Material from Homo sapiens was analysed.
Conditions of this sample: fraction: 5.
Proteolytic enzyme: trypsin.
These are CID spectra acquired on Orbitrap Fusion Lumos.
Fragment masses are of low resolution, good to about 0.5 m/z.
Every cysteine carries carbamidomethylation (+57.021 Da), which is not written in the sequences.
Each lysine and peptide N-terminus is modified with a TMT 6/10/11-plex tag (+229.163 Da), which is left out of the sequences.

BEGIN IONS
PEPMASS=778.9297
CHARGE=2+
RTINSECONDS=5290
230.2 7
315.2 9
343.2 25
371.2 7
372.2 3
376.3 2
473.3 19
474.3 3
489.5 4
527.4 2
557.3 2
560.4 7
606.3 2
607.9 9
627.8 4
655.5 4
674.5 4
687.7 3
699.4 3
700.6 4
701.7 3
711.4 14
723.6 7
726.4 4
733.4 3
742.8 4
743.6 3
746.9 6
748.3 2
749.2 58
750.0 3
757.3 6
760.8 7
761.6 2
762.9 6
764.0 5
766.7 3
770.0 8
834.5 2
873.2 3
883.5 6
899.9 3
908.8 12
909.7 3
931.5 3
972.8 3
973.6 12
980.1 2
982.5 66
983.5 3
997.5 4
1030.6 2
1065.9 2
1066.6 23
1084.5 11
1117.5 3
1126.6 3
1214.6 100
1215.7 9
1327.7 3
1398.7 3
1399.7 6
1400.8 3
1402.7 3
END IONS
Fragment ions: 376.3 y1 | 473.3 y2 | 560.4 y3 | 723.6 y4 | 883.5 y5 | 1030.6 y6 | 1117.5 y7 | 1214.6 y8 | 607.9 y8++ | 343.2 b1 | 527.4 b3 | 674.5 b4 | 834.5 b5 | 997.5 b6 | 1084.5 b7 | 1066.6 b7-H2O | 315.2 a1 | 770.0 precursor-H2O++ | 474.3 y2 13C | 1215.7 y8 13C
Top hit: IPSFCYSPK - secure
Elemental formula: C67[13C]8H115N13[15N]2O18S; Calculated mass: 1555.8474 Da; Error: -1.7 ppm; Intensity explained: 45%; Cleavages seen: 8 of 8; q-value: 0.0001; Protein: Tissue factor pathway inhibitor 2 (TFPI2, P48307); Organism: Homo sapiens